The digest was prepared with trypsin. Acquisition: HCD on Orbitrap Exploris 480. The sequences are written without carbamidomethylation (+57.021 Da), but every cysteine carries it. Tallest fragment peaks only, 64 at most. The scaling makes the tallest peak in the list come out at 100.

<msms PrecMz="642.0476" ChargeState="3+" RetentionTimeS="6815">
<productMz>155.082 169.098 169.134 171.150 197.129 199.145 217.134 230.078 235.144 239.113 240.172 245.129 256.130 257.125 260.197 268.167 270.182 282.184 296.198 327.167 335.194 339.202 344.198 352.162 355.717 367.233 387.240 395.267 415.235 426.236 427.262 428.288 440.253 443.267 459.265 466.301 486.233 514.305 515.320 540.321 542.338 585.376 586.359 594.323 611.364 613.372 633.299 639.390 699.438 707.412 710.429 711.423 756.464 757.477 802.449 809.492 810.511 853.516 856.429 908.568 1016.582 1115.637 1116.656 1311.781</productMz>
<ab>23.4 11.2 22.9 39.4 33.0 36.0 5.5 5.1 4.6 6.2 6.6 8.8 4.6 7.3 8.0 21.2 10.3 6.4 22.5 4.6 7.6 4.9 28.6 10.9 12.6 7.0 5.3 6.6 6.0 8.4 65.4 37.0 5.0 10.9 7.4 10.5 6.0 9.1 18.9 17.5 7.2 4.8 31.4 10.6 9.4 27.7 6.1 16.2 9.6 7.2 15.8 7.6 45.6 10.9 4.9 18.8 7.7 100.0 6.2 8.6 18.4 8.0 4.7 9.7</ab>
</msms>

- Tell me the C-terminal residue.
  K (lysine).

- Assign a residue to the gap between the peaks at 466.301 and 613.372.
  It works out to 147.071, which fits phenylalanine (F) (residue mass 147.068).

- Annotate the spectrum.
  {"y(2)": 260.197, "y(4)": 428.288, "y(5)": 515.320, "y(6)": 586.359, "y(7)": 699.438, "y(8)": 756.464, "y(9)": 853.516, "y(9) 2+": 427.262, "y(10)": 1016.582, "y(11)": 1115.637, "y(13)": 1311.781, "b(2)": 199.145, "b(3)": 270.182, "b(4)": 367.233, "b(5)": 466.301, "b(6)": 613.372, "b(7)": 710.429, "b(8)": 809.492, "b(9)": 908.568, "a(2)": 171.150, "a(6)": 585.376, "internal-PG": 155.082, "internal-AP": 169.098, "internal-PV-CO": 169.134, "internal-PV": 197.129, "internal-FP-CO": 217.134, "internal-FP": 245.129, "internal-ASP": 256.130, "internal-VAP": 268.167, "internal-PAI": 282.184, "internal-PVV": 296.198, "internal-ASPA": 327.167, "internal-PGIA": 339.202, "internal-PVF": 344.198, "internal-APVF": 415.235, "internal-PGIAS": 426.236, "internal-VFPV": 443.267, "internal-PVVY": 459.265, "internal-PVFPV": 540.321, "internal-PVFPVV": 639.390}

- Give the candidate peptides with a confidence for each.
  VVAPVFPVVYPGIASPAIK
Estimated confidence: 0.99
Next best: nothing close

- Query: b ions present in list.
  b2, b3, b4, b5, b6, b7, b8 and b9.